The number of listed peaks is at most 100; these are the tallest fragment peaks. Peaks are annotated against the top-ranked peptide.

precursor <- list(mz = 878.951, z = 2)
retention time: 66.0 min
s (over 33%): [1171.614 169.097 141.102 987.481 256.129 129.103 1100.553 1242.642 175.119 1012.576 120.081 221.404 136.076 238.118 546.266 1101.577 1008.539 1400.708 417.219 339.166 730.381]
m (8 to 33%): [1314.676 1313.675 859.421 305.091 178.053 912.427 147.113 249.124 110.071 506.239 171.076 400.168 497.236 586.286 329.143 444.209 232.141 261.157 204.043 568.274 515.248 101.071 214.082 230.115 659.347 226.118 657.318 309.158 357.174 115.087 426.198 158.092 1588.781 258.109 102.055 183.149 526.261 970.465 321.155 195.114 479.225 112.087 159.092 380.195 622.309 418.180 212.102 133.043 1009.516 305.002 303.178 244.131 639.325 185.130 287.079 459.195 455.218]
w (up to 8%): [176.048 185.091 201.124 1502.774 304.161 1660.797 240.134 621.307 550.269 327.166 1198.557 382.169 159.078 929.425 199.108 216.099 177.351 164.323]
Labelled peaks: 175.119 is y_1 | 232.141 is y_2 | 303.178 is y_3 | 417.219 is y_4 | 546.266 is y_5 | 659.347 is y_6 | 730.381 is y_7 | 859.421 is y_8 | 987.481 is y_9 | 1100.553 is y_10 | 1171.614 is y_11 | 1242.642 is y_12 | 1313.675 is y_13 | 1400.708 is y_14 | 1588.781 is y_16 | 169.097 is b_2 | 256.129 is b_3 | 357.174 is b_4 | 444.209 is b_5 | 515.248 is b_6 | 586.286 is b_7 | 657.318 is b_8 | 158.092 is y_1-NH3 | 970.465 is y_9-NH3 | 238.118 is b_3-H2O | 339.166 is b_4-H2O | 426.198 is b_5-H2O | 497.236 is b_6-H2O | 568.274 is b_7-H2O | 141.102 is a_2 | 159.078 is internal AS | 185.130 is internal AL | 212.102 is internal SAA-H2O | 230.115 is internal SAA | 258.109 is internal QE | 329.143 is internal QEA | 101.071 is imm Q | 102.055 is imm E | 112.087 is imm R-NH3 | 1314.676 is y_13 isotope
Suggested sequence: PASTSAAALQEALENAGR (90%)
Elemental formula: C72H121N23O28 | Intensity explained: 57% | Cleavages seen: 16 of 17 | Observed mass: 1755.887 Da

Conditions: Biological source: Homo sapiens. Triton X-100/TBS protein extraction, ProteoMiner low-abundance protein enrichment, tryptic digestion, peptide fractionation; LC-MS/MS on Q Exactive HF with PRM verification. Recorded for this sample: material: colon tissue; method: LC-MS/MS, Q Exactive HF. Fragmentation was carried out by HCD.